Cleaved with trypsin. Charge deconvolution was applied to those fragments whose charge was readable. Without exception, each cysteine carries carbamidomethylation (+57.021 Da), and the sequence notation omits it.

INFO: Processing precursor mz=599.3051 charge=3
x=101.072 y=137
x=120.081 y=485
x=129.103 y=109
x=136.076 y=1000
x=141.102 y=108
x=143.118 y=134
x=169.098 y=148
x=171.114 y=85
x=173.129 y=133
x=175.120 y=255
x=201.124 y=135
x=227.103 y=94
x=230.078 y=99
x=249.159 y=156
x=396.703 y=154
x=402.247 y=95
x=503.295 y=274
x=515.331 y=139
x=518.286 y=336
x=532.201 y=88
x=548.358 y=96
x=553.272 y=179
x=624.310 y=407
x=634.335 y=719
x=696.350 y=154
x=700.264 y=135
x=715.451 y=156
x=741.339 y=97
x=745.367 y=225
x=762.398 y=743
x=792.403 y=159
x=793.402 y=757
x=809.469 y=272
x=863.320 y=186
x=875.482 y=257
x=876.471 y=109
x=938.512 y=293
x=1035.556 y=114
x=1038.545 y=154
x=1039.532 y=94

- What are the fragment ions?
  175.120: y1 +R; 503.295: y4 +NTL; 634.335: y5 +M; 762.398: y6 +Q; 875.482: y7 +L; 1038.545: y8 +Y; 230.078: b2 +DN; 532.201: b5 +SQS; 745.367: y6-NH3; 741.339: b7-NH3; 173.129: int(SI-CO); 201.124: int(SI); 101.072: imm. Q; 136.076: imm. Y

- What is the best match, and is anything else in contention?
  * DNSQSILYLQMNTLR (prob. 98%)

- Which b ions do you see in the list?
  b2 and b5.